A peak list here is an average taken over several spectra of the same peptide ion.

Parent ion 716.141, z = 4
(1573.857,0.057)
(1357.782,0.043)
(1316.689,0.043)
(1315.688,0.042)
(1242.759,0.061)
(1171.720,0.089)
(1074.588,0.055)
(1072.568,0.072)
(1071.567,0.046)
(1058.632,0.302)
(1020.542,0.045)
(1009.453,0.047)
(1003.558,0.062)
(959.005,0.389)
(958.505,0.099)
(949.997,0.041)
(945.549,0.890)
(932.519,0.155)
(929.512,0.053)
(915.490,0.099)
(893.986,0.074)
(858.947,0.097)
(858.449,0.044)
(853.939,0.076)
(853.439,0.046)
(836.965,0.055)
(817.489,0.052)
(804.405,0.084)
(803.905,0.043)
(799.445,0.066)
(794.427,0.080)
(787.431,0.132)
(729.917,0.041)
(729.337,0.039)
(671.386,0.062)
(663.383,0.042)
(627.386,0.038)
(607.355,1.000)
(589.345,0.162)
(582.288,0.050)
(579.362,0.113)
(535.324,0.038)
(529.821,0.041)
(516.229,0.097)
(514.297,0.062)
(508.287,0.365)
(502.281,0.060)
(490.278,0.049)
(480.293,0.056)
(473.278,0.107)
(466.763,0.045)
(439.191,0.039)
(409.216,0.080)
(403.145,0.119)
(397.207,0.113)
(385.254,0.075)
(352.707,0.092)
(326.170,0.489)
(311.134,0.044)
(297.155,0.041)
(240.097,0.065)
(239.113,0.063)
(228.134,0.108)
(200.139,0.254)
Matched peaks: y4+ 535.32 | y5+ 663.38 | b2+ 239.11 | b4+ 409.22 | b5+ 508.29 | b6+ 607.36 | b7++ 352.71 | b8+ 817.49 | b9+ 932.52 | b9++ 466.76 | b10+ 1003.56 | b10++ 502.28 | b11+ 1074.59 | b19++ 958.51 | y7-NH3+ 929.51 | b5-H2O+ 490.28 | b6-H2O+ 589.35 | b19-NH3++ 950.00 | a5+ 480.29 | a6+ 579.36 | int(PLD) 326.17 | int(PLDA) 397.21 | int(DTDA) 403.15 | int(PLDAAN) 582.29
Possible sequences: {"HTGLVVPLDAANVDTDAIIPK[Carboxymethyl]QFLQK": "high"}
Modified residues: carboxymethylation on K21; Chemical formula: C129H209N33O40; Theoretical neutral mass: 2860.5335 Da; Explained intensity: 46%; Bond coverage: 12 of 25; Protein match: 3-isopropylmalate dehydratase small subunit (leuD, P30126); Residues: 8-33; Species: Escherichia coli; Order not shown by the fragments: H1-T2, G3-L4, N12-I19, P20-K21, F23-K26

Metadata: Organism of origin: Escherichia coli. How were the ions fragmented? By HCD.